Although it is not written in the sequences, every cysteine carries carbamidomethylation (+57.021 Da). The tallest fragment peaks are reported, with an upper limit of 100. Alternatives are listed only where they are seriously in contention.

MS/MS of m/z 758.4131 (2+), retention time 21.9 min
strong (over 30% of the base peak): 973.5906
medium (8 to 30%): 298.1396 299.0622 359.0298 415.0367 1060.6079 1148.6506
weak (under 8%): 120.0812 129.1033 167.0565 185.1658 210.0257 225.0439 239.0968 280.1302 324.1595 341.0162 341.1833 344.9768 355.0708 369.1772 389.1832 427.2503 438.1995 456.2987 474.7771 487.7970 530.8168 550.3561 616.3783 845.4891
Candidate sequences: {"(pyro)-QSVASSPFLEALRK": "high"}
PTMs: cyclisation to pyroglutamate on the N-terminus
Formula: C68H110N18O21
Precursor mass error: +1.6 ppm
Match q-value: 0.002
Protein: Heat shock protein 90 (BN1205_082150, A0A0F7V6Y1)
Residues: 477-490
Species: Toxoplasma gondii
Residues whose order the peaks leave open: Q1-V3, P7-L9, E10-K14
Matched peaks: immonium F (120.08), y1-H2O+ (129.10), b3-H2O+ (280.13), b3+ (298.14), a4+ (341.18), b4+ (369.18), b5-H2O+ (438.20), y9++ (530.82), y5+ (616.38), y8+ (973.59), y9+ (1060.61)

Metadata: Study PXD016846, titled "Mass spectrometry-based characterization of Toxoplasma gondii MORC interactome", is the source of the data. Species listed for the study: Toxoplasma gondii RH and Toxoplasma gondii PRU. Experimental condition: genotype: HA-Flag-tagged MORC, ku80 knockout; material: parasite cell extract, affinity purified eluate gel band; treatment: anti-FLAG pull-down of MORC. Digestion was done with trypsin.